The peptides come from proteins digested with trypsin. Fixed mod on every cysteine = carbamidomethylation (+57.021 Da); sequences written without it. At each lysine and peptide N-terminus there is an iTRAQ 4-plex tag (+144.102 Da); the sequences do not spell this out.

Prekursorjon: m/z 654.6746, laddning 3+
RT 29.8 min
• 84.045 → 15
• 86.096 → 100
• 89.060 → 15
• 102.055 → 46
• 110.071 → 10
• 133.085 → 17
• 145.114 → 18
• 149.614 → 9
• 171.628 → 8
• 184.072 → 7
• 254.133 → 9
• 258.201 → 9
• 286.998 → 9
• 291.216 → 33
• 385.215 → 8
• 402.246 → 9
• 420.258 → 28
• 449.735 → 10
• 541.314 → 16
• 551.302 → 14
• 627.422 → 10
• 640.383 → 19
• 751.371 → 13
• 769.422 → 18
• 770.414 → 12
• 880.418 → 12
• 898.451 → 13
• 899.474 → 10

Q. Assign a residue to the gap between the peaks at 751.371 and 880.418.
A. They sit 129.047 apart, and that matches glutamate (E) (residue mass 129.043).

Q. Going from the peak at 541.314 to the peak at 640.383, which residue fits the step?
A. The spacing comes out at 99.069. That corresponds to valine (V), residue mass 99.068.

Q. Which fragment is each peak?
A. 291.216 y1 | 420.258 y2 | 551.302 y3 | 751.371 y5 | 880.418 y6 | 541.314 b4 | 640.383 b5 | 769.422 b6 | 898.451 b7 | 402.246 y2-18 | 84.045 immonium E-18 | 86.096 immonium L/I | 102.055 immonium E

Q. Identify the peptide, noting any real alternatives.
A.
* LPDAVEEAIEAEMEK | 99%

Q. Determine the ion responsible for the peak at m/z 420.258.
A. That's y2 at m/z 420.258, in other words the last 2 residues (EK), charge 1+.

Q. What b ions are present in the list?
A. b4, b5, b6 and b7.

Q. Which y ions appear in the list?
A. y1, y2, y3, y5 and y6.

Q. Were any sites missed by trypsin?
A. No missed sites.